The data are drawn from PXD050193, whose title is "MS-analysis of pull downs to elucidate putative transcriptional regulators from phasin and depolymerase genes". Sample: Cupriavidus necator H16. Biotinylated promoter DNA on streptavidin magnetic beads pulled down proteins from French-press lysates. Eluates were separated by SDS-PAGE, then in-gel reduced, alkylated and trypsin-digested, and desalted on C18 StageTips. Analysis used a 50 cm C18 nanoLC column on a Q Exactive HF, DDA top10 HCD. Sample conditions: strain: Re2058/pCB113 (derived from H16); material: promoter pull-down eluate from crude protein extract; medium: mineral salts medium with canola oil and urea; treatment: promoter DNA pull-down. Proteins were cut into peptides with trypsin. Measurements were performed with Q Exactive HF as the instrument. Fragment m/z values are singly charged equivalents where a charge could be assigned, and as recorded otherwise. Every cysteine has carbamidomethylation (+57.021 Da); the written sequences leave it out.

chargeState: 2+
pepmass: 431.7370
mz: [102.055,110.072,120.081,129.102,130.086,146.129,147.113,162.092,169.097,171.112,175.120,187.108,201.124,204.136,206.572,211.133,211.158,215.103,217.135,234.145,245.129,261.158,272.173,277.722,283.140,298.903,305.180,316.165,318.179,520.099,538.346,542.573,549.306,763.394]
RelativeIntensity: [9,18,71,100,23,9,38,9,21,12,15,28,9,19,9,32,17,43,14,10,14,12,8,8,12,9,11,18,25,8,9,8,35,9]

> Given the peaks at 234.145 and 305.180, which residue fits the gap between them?
The match is alanine (A): gap 71.035, residue mass 71.037.

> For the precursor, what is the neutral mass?
861.459 Da, from (m/z − 1.00728) × 2.

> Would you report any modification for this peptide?
The answer is no.

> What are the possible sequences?
VDVPFASK
Estimated confidence: near certain, 99%

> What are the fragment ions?
120.081	immonium F
129.102	y1-H2O
130.086	y1-NH3
147.113	y1
187.108	a2
215.103	b2
234.145	y2
305.180	y3
316.165	internal-PFA
549.306	y5
763.394	y7

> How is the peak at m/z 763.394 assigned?
You are looking at y7 at m/z 763.394, which corresponds to the last 7 residues (DVPFASK), charge 1+.

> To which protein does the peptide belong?
Amidohydrolase (abgB, Q0KBN3), residues 127 to 134.

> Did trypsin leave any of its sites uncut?
No missed sites.

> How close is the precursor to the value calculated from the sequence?
The deviation from the calculated m/z of 431.7371 is -0.2 ppm.